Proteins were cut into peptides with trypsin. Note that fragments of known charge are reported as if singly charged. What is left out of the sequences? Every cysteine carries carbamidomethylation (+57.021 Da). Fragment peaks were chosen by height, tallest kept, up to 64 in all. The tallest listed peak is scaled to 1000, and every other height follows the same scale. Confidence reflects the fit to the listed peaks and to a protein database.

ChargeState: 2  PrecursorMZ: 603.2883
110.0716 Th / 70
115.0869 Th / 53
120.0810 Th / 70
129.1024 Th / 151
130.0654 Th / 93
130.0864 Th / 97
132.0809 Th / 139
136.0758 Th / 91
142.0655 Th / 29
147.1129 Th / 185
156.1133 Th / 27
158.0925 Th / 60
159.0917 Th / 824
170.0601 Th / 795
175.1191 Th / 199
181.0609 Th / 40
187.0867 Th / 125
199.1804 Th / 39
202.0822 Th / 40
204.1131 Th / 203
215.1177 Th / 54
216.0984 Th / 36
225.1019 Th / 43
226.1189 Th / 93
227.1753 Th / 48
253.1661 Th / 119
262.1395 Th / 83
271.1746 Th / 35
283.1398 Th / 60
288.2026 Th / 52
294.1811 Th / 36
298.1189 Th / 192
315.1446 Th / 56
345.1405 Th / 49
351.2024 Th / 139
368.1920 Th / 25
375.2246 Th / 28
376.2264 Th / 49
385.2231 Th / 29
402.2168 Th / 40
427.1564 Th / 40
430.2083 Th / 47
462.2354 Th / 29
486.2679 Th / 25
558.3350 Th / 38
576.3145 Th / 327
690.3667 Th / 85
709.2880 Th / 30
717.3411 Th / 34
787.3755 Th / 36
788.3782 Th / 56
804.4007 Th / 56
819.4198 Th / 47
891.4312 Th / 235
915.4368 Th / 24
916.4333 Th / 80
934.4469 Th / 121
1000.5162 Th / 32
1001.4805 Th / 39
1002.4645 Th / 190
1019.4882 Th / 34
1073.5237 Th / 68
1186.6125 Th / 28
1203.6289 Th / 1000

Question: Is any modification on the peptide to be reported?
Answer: No, there is none to report.

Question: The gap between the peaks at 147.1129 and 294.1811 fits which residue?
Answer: Gap 147.0682: phenylalanine (F), residue mass 147.0684.

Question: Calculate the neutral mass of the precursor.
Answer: By the relation M = (m/z − 1.00728) × 2, M is 1204.562 Da.

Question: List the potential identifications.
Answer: WQSNNPQGFK, almost certain, 99%

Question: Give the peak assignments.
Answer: F immonium 120.0810, y1-18 129.1024, y1-17 130.0864, y1 147.1129, W immonium 159.0917, int(PQG) 283.1398, y2 294.1811, b2-17 298.1189, b2 315.1446, y3 351.2024, int(PQGF) 430.2083, y4-17 462.2354, y5 576.3145, y7-17 787.3755, y7 804.4007, y8 891.4312, y9-18 1001.4805, y9-17 1002.4645, y9 1019.4882

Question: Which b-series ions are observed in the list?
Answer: b2.